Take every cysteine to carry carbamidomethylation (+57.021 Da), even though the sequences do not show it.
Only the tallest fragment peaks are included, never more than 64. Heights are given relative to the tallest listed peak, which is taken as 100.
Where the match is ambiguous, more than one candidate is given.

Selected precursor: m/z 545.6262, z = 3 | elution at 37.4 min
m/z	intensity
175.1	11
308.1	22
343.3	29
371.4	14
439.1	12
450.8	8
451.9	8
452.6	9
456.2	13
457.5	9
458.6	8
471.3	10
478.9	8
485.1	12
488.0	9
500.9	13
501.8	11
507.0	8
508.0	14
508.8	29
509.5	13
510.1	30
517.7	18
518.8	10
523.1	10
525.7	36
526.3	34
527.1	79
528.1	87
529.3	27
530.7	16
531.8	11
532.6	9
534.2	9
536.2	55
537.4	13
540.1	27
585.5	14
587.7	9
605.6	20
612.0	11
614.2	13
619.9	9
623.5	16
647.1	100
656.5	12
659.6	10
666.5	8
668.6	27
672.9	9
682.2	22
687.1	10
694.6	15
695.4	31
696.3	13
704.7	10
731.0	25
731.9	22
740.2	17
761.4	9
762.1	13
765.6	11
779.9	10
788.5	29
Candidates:
#1 RADLEREAALTYAR, probability 0.99
Theoretical neutral mass: 1633.8536 Da
Precursor error: +1.9 ppm
Observed mass: 1633.857 Da
Residues whose order the peaks leave open: L4-E5, L10-T11
Fragment assignments: 175.1 y1 | 343.3 b3 | 371.4 b6^2 | 471.3 b8^2 | 507.0 b9^2 | 525.7 y9^2 | 585.5 b5 | 614.2 b11^2 | 623.5 y5 | 647.1 y11^2 | 694.6 y6 | 695.4 b12^2 | 704.7 y12^2 | 731.0 b13^2 or y13-18^2 | 740.2 y13^2 | 765.6 y7

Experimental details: enzyme=trypsin. Data acquired on LTQ Orbitrap Elite. Low-resolution MS/MS; allow 0.5 m/z on fragment masses.